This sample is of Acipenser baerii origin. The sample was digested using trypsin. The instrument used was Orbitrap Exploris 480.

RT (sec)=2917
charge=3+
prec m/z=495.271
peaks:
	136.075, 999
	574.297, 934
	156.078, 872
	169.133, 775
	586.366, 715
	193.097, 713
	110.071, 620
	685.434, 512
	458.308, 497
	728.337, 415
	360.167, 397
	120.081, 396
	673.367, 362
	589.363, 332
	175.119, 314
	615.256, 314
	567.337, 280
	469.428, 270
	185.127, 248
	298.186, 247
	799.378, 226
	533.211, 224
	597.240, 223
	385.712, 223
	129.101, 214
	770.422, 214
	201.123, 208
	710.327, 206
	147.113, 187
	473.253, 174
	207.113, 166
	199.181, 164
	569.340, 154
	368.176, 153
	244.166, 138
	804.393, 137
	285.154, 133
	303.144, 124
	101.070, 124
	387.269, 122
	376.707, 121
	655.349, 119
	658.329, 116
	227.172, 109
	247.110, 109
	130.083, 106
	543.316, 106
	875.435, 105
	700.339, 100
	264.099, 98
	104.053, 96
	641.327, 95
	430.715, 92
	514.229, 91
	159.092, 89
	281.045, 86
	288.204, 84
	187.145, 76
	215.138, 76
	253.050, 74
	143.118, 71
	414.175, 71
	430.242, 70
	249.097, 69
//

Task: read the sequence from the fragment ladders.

The precursor at m/z 495.271, charge 3+, has a neutral mass of 1482.791 Da.

The y ladder begins at 19.018 (water plus a proton) and is read from the C-terminus:
y1 175.119: +156.101 = R
y2 288.204: +113.085 = L/I
y3 387.269: +99.065 = V
y4 458.308: +71.039 = A
y5 586.366: +128.058 = Q
y6 685.434: +99.068 = V
Last y ion to whole peptide (MH+): 798.36 = a stretch of undetermined residues

Start at 1.007 (a proton) and follow the b series from the N-terminus:
b ion 414.175: +413.168 = a stretch of undetermined residues
b ion 615.256: +201.081 = a gap, perhaps N + S
b ion 728.337: +113.081 = L/I
b ion 799.378: +71.041 = A

Putting the steps together: <413.168><201.081>LAVQAVLR. This is not a full sequence. I and L are not distinguished.

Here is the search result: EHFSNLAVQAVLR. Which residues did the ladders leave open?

413.168: EHF, 413.170 by calculation
201.081: SN, 201.075 by calculation
Total: 1482.794 Da calculated, 1482.791 Da from the precursor.

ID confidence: high
Fragment annotation: 175.119 [y1]; 288.204 [y2]; 387.269 [y3]; 458.308 [y4]; 586.366 [y5]; 685.434 [y6]; 414.175 [b3]; 615.256 [b5]; 728.337 [b6]; 799.378 [b7]; 655.349 [b12(2+)]; 569.340 [y5-17]; 249.097 [b2-18]; 597.240 [b5-18]; 710.327 [b6-18]; 700.339 [a6]; 101.070 [imm. Q]; 110.071 [imm. H]; 120.081 [imm. F]